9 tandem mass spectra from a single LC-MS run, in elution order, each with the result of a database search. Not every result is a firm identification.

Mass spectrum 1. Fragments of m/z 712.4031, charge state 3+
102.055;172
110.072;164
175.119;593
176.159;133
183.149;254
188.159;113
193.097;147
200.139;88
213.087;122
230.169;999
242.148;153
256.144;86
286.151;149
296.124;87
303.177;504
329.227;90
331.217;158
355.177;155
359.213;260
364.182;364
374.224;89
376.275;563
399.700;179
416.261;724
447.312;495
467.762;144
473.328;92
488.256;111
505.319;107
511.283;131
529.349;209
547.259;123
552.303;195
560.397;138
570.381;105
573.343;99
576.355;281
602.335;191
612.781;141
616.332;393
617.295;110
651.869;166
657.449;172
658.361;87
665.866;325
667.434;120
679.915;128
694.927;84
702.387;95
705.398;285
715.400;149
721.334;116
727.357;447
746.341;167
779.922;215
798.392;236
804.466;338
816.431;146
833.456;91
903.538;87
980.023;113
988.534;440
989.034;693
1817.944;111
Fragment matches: 376.275 y1, 505.319 y2, 576.355 y3, 705.398 y4, 804.466 y5, 903.538 y6, 694.927 y8(2+), 359.213 b1, 488.256 b2, 617.295 b3, 746.341 b4, 552.303 b5(2+), 616.332 b6(2+), 665.866 b7(2+), 715.400 b8(2+), 779.922 b9(2+), 331.217 a1, 102.055 imm. E, 230.169 cleaved tag
Rank 1: (tmt)-EEEEK(tmt)QVVEAEK(tmt) via the M+1 peak [99%]
Calculated mass: 2133.1774 Da

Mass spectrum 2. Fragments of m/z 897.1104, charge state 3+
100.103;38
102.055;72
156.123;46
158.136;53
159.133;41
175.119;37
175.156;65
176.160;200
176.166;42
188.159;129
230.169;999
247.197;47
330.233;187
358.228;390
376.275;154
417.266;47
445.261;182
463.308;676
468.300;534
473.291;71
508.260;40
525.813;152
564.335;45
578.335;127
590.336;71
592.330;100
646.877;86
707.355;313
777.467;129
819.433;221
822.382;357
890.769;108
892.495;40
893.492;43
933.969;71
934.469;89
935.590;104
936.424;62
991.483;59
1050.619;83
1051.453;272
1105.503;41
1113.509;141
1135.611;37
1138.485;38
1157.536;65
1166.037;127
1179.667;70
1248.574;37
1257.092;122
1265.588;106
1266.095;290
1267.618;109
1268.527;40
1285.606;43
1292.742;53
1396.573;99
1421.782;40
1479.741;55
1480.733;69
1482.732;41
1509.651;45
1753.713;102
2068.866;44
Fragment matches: 376.275 y1, 463.308 y2, 578.335 y3, 935.590 y4, 468.300 y4(2+), 1050.619 y5, 525.813 y5(2+), 1179.667 y6, 590.336 y6(2+), 1292.742 y7, 646.877 y7(2+), 1421.782 y8, 819.433 y10(2+), 933.969 y12(2+), 991.483 y13(2+), 1166.037 y16(2+), 358.228 b1, 445.261 b2, 592.330 b3, 707.355 b4, 822.382 b5, 936.424 b6, 1051.453 b7, 1138.485 b8, 1396.573 b10, 1509.651 b11, 1753.713 b13, 1113.509 b15(2+), 1157.536 y16-NH3(2+), 330.233 a1, 417.266 a2, 564.335 a3, 890.769 prec-H2O(3+), 473.291 int. DK(tmt), 102.055 imm. E, 230.169 cleaved tag, 934.469 y12(2+) 13C
Rank 1: (tmt)-QSFDDNDSEELEDK(tmt)DSK(tmt) via the M+1 peak [99%]
Calculated mass: 2687.3018 Da

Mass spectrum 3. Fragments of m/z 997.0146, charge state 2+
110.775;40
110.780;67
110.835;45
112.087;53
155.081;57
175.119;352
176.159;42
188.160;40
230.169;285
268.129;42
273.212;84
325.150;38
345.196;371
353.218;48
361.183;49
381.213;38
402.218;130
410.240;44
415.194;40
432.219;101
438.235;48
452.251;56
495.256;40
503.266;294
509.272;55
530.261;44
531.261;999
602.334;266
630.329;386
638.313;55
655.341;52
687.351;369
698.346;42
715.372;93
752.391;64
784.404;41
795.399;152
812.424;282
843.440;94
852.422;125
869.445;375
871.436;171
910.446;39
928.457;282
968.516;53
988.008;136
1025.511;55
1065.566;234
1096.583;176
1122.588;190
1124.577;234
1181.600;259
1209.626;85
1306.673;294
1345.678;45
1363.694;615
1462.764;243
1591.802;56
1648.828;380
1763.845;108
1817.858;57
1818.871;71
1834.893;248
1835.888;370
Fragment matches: 175.119 y1, 361.183 y3, 432.219 y4, 715.372 y7, 812.424 y8, 869.445 y9, 968.516 y10, 1065.566 y11, 1122.588 y12, 1209.626 y13, 1306.673 y14, 1363.694 y15, 1462.764 y16, 1591.802 y17, 1648.828 y18, 345.196 b1, 402.218 b2, 531.261 b3, 630.329 b4, 687.351 b5, 784.404 b6, 871.436 b7, 928.457 b8, 1025.511 b9, 1124.577 b10, 1181.600 b11, 415.194 y4-NH3, 698.346 y7-NH3, 795.399 y8-NH3, 852.422 y9-NH3, 1345.678 y15-H2O, 910.446 b8-H2O, 503.266 a3, 602.334 a4, 843.440 a7, 1096.583 a10, 988.008 prec-H2O(2+), 155.081 int. GP, 268.129 int. GPP(ox), 325.150 int. GPP(ox)G, 381.213 int. PP(ox)GL, 438.235 int. PSGPV, 452.251 int. PP(ox)GLA, 495.256 int. PSGPVG, 509.272 int. PP(ox)GLAG, 112.087 imm. R-NH3, 230.169 cleaved tag
Rank 1: (tmt)-DGEVGPSGPVGPP(ox)GLAGER [75%]

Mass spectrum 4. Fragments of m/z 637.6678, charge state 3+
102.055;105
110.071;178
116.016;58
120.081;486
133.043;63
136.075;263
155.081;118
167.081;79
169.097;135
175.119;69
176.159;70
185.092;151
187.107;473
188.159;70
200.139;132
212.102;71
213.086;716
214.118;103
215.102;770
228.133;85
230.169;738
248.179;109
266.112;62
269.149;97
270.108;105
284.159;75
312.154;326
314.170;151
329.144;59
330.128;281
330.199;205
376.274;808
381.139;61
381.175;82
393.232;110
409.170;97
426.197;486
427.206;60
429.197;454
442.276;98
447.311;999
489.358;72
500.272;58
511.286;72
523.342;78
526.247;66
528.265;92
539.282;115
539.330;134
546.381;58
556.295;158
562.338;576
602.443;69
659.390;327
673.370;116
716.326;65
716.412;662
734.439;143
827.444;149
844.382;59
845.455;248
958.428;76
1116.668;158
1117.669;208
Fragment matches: 376.274 y1, 447.311 y2, 562.338 y3, 659.390 y4, 330.199 y4(2+), 716.412 y5, 845.455 y6, 215.102 b2, 314.170 b3, 429.197 b4, 528.265 b5, 827.444 y6-H2O, 187.107 a2, 500.272 a5, 155.081 int. GP, 185.092 int. PD-CO, 200.139 int. NI-CO, 213.086 int. PD, 214.118 int. VN, 228.133 int. NI, 270.108 int. GPD, 312.154 int. DVP, 329.144 int. DVN, 330.128 int. DVD, 426.197 int. PDVN, 539.282 int. PDVNI, 102.055 imm. E, 230.169 cleaved tag
Rank 1: VDVDVPDVNIEGPDAK(tmt) [99%]
Calculated mass: 1909.9836 Da

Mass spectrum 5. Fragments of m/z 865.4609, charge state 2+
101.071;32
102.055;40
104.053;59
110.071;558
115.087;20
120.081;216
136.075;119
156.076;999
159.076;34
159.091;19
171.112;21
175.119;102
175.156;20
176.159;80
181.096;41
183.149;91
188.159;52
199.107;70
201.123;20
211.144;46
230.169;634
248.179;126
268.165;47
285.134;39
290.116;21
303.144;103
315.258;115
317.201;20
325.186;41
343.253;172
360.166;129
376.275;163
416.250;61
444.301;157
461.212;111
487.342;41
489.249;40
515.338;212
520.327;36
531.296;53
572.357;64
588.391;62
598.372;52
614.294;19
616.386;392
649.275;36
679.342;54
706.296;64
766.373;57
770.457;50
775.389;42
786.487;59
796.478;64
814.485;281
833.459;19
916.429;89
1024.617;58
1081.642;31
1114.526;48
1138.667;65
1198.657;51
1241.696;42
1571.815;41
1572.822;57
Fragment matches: 156.076 y1, 303.144 y2, 360.166 y3, 461.212 y4, 649.275 y6, 706.296 y7, 916.429 y9, 1114.526 y11, 343.253 b1, 444.301 b2, 515.338 b3, 616.386 b4, 814.485 b6, 1024.617 b8, 1081.642 b9, 1138.667 b10, 285.134 y2-H2O, 598.372 b4-H2O, 796.478 b6-H2O, 315.258 a1, 487.342 a3, 588.391 a4, 786.487 a6, 159.076 int. TG, 171.112 int. LG, 181.096 int. TP-H2O, 183.149 int. PL-CO, 199.107 int. TP, 211.144 int. PL, 268.165 int. PLG, 290.116 int. GMT, 325.186 int. PLGG, 104.053 imm. M, 110.071 imm. H, 120.081 imm. F, 230.169 cleaved tag
Rank 1: (tmt)-LTATPTPLGGMTGFH [99%]
Calculated mass: 1728.9072 Da

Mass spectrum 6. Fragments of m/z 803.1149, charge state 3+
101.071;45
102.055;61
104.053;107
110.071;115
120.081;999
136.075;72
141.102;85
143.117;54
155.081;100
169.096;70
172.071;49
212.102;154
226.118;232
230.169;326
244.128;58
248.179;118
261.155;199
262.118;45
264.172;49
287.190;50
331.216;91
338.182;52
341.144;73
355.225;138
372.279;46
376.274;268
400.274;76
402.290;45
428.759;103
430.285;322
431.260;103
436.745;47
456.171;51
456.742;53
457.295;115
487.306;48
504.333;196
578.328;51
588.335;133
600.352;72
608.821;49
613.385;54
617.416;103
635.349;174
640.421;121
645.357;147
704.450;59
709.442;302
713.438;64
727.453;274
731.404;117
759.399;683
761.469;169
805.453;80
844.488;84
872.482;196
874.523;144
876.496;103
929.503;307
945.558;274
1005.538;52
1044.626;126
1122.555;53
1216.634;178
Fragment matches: 376.274 y1, 504.333 y2, 617.416 y3, 704.450 y4, 761.469 y5, 876.496 y6, 1005.538 y7, 1216.634 y9, 608.821 y9(2+), 331.216 b1, 430.285 b2, 640.421 b4, 727.453 b5, 874.523 b6, 945.558 b7, 1044.626 b8, 487.306 y2-NH3, 709.442 b5-H2O, 402.290 a2, 212.102 int. PN, 341.144 int. PNE, 456.171 int. PNED, 101.071 imm. Q, 102.055 imm. E, 120.081 imm. F, 230.169 cleaved tag
Rank 1: (tmt)-TVPISFAVFPNEDGSLQK(tmt) [99%]
Calculated mass: 2406.3201 Da

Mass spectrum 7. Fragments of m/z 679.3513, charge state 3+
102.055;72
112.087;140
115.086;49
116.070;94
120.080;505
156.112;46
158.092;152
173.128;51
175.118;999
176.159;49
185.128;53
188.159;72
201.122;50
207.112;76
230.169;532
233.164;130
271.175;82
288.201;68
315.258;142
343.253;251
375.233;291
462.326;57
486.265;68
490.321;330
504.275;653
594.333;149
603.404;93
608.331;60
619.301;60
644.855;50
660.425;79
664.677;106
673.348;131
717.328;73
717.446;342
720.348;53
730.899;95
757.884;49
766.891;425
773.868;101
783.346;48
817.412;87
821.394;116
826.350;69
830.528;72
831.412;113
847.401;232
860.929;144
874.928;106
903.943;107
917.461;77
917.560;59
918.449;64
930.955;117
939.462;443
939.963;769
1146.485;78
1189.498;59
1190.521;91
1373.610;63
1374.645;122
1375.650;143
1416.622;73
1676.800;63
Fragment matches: 175.118 y1, 288.201 y2, 375.233 y3, 504.275 y4, 619.301 y5, 720.348 y6, 821.394 y7, 717.328 y13(2+), 773.868 y14(2+), 847.401 y15(2+), 343.253 b1, 490.321 b2, 603.404 b3, 660.425 b4, 717.446 b5, 830.528 b6, 917.560 b7, 158.092 y1-NH3, 271.175 y2-NH3, 486.265 y4-H2O, 1189.498 y10-NH3, 1416.622 y13-NH3, 315.258 a1, 462.326 a2, 673.348 prec-H2O(3+), 173.128 int. LS-CO, 201.122 int. LS, 102.055 imm. E, 112.087 imm. R-NH3, 120.080 imm. F, 230.169 cleaved tag
Rank 1: (tmt)-LFIGGLSFETTDESLR and a sodium ion in place of a proton (+21.982 Da), position not fixed by the fragments [90%]

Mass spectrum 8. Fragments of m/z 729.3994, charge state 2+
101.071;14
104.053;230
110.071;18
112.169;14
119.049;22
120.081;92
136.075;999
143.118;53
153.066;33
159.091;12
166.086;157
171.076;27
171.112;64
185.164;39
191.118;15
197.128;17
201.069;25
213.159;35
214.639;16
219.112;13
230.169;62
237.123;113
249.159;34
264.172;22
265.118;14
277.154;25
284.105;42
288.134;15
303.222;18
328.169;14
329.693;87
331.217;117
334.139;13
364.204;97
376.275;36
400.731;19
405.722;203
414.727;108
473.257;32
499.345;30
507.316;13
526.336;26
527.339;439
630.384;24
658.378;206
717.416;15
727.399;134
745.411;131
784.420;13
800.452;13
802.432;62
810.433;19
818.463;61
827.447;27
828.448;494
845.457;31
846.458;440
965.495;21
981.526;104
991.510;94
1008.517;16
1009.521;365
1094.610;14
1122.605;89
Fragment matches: 166.086 y1, 237.123 y2, 331.217 b1, 527.339 b3, 658.378 b4, 745.411 b5, 846.458 b6, 1009.521 b7, 1122.605 b8, 219.112 y2-H2O, 727.399 b5-H2O, 828.448 b6-H2O, 991.510 b7-H2O, 303.222 a1, 499.345 a3, 630.384 a4, 717.416 a5, 818.463 a6, 981.526 a7, 1094.610 a8, 143.118 int. VA-CO, 171.112 int. VA, 185.164 int. LV-CO, 197.128 int. PV, 213.159 int. LV, 249.159 int. YL-CO, 265.118 int. TY, 277.154 int. YL, 328.169 int. PVM, 104.053 imm. M, 120.081 imm. F, 136.075 imm. Y, 230.169 cleaved tag
Rank 1: (tmt)-TPVMSTYLVAF [99%]
Calculated mass: 1456.7839 Da

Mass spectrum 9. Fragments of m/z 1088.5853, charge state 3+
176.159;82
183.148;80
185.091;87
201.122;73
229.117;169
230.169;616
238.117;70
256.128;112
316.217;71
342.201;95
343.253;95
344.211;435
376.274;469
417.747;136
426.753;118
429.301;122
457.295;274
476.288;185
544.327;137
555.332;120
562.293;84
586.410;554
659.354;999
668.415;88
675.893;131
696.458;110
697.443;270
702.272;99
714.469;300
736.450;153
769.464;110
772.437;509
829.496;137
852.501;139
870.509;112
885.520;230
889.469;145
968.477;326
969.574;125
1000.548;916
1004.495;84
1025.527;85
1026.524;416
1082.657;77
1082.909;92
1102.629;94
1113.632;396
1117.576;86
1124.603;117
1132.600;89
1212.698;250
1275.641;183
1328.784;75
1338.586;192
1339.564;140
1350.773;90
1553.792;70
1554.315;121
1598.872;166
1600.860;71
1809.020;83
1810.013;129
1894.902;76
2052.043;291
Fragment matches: 376.274 y1, 586.410 y3, 714.469 y4, 829.496 y5, 1102.629 y8, 1328.784 y10, 2052.043 y16, 1026.524 y16(2+), 1132.600 y18(2+), 344.211 b1, 457.295 b2, 544.327 b3, 659.354 b4, 772.437 b5, 885.520 b6, 1000.548 b7, 1113.632 b8, 1212.698 b9, 696.458 y4-H2O, 697.443 y4-NH3, 316.217 a1, 429.301 a2, 1082.909 prec-NH3(3+), 185.091 int. PS, 201.122 int. LS, 229.117 int. DL, 342.201 int. DLI, 230.169 cleaved tag
Rank 1: (tmt)-NLSDLIDLVPSLC(cam)EDLLSSVDQPLK(tmt) with a sodium ion in place of a proton (+21.982 Da) (unlocalised) [90%]

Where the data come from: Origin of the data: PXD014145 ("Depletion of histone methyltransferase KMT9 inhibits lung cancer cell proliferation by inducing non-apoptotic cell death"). The sample was taken from Homo sapiens. Sample conditions: strain: A549; material: cells; time: 3 days after transfection; medium: DMEM with 10% fetal calf serum; mixed conditions: siControl and siKMT9alpha knock-down, 4 replicates each. Protein cleavage by trypsin. The peptide ions were fragmented by HCD; the mass spectrometer was Q Exactive.